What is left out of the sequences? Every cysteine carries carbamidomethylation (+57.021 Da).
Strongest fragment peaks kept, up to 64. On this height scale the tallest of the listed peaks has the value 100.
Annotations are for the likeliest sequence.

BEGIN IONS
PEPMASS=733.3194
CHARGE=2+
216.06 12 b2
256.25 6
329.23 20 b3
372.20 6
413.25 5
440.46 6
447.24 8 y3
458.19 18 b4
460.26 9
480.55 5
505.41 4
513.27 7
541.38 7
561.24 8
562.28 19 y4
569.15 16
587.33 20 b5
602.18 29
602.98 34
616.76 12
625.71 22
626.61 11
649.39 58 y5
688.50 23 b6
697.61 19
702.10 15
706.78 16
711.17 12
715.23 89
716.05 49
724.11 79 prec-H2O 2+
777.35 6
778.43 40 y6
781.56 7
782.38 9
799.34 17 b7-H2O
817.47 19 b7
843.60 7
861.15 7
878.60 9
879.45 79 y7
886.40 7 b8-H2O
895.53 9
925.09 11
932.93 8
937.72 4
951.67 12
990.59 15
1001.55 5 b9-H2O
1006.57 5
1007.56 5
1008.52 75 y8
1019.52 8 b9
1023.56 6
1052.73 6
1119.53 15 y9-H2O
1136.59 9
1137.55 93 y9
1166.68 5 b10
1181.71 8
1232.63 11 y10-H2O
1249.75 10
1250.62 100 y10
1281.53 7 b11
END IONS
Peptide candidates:
1) SQIEETESDFDR(+10) (99%)
PTMs: a heavy SILAC label on R12
Calculated monoisotopic mass: 1464.6244 Da
Precursor error: -0.1 ppm
Intensity explained: 58%
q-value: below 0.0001
Protein match: Chaperonin GroEL (groEL, A6QIM7)
Protein positions: 349-360
Protein's organism: Staphylococcus aureus
Residues whose order the peaks leave open: S1-Q2

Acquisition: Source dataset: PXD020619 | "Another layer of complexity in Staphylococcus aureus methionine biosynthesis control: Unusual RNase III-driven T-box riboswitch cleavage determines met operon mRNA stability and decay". The biological source of the sample is Staphylococcus aureus subsp. aureus str. Newman. Recorded for this sample: strain: Newman; material: cells; medium: chemically defined medium without methionine; treatment: methionine addition after methionine deprivation; dose: 10 mM methionine. Digestion protease: trypsin. The fragment scans are low resolution (about ±0.5 m/z).